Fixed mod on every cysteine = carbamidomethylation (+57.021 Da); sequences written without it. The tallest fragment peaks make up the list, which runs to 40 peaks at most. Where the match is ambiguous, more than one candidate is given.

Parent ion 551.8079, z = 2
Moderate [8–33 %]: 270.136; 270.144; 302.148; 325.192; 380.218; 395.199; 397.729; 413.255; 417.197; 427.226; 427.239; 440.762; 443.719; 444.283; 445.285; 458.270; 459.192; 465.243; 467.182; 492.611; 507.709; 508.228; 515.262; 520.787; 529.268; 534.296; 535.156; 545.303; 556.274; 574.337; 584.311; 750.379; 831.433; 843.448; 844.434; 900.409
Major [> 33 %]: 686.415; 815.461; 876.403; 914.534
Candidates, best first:
1) TSVEIQNAIK	90%
Theoretical neutral mass: 1101.6030 Da | Matched intensity: 39% | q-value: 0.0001 | Species: Caulobacter vibrioides | Precursor neutral mass: 1101.601 Da
Peak identities: 270.144 -> b3-H2O, 417.197 -> b4, 427.226 -> IQNA internal, 445.285 -> y4, 686.415 -> y6, 815.461 -> y7, 914.534 -> y8

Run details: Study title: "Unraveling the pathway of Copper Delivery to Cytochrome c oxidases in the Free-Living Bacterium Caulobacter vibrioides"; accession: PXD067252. Origin (species): Caulobacter vibrioides NA1000. The sample: strain: NA1000; material: whole cells. The proteins were cleaved with trypsin. Analysis was carried out on timsTOF Pro.